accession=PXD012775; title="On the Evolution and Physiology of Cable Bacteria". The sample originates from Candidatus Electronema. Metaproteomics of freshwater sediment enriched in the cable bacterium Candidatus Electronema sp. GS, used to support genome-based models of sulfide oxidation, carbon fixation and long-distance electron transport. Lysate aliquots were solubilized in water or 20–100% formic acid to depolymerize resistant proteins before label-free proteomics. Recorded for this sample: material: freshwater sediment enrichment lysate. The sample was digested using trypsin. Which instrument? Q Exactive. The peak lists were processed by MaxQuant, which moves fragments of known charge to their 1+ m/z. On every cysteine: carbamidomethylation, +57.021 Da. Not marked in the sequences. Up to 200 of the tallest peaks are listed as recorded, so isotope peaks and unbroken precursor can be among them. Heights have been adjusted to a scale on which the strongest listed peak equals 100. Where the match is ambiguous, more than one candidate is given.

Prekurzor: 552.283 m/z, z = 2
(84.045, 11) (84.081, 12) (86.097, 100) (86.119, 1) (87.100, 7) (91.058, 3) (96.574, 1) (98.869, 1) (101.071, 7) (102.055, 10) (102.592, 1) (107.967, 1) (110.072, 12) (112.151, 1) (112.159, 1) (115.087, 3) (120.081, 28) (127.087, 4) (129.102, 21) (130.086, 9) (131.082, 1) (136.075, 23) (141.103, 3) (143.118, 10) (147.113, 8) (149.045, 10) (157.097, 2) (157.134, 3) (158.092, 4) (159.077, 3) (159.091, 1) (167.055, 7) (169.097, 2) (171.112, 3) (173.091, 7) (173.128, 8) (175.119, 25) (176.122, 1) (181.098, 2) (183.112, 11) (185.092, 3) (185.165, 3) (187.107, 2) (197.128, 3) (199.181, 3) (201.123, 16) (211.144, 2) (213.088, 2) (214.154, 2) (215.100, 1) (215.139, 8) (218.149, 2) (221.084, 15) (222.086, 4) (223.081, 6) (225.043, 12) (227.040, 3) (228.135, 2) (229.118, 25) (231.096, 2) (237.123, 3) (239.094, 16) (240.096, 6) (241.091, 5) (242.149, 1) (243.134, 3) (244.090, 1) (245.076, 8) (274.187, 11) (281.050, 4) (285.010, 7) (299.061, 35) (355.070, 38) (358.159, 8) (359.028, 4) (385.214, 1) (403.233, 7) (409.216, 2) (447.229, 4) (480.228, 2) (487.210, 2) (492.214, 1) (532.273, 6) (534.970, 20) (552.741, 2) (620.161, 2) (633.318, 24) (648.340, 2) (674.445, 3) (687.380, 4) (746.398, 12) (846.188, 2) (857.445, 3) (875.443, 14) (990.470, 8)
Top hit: LDELTEEVR (prob. 99%)
Modifications: none; Molecular formula: C46H78N12O19; Monoisotopic mass: 1102.5506 Da; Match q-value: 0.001; Neutral mass: 1102.551 Da
Marked peaks: 84.05 is E-H2O immonium | 86.10 is L/I immonium | 87.10 is L/I immonium iso1 | 102.06 is E immonium | 158.09 is y1-NH3 | 175.12 is y1 | 176.12 is y1 iso1 | 201.12 is a2 | 229.12 is b2 | 274.19 is y2 | 358.16 is b3 | 385.21 is y3-H2O | 403.23 is y3 | 532.27 is y4 | 633.32 is y5 | 746.40 is y6 | 875.44 is y7 | 990.47 is y8